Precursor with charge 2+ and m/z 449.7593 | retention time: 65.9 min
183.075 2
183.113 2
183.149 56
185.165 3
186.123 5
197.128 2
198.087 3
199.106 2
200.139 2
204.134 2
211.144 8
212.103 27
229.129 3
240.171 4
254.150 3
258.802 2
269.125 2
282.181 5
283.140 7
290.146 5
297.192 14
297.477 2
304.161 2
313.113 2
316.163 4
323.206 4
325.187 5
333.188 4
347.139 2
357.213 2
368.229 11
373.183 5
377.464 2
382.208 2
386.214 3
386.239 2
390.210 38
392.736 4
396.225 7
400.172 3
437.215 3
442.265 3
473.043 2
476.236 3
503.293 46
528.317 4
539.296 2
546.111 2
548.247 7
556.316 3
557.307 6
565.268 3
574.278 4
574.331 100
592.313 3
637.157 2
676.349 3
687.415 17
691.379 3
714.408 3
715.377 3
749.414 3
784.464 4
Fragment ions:
- 333.19: y3
- 390.21: y4
- 503.29: y5
- 574.33: y6
- 687.42: y7
- 784.46: y8
- 392.74: y8(2+)
- 212.10: b3
- 325.19: b4
- 396.23: b5
- 229.13: y2-NH3
- 316.16: y3-NH3
- 373.18: y4-NH3
- 556.32: y6-H2O
- 557.31: y6-NH3
- 297.19: a4
- 368.23: a5
- 183.15: internal PI-CO
- 211.14: internal PI
- 282.18: internal PIA
ID: GGPIAIGSAR
Probability correct: 99%
Modified residues: none
Molecular formula: C38H67N13O12
Calculated mass: 897.5032 Da
Precursor mass error: +0.9 ppm
From protein: Sulfide-quinone reductase, putative (CT0876, Q8KE17)
Protein positions: 156-165

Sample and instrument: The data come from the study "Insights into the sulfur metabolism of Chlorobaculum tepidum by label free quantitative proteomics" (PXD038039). The specimen is from Chlorobaculum tepidum TLS. Recorded for this sample: material: whole cell lysate; time: 40 hours post incubation. Protease for the digest: trypsin. Method used for fragmentation: HCD.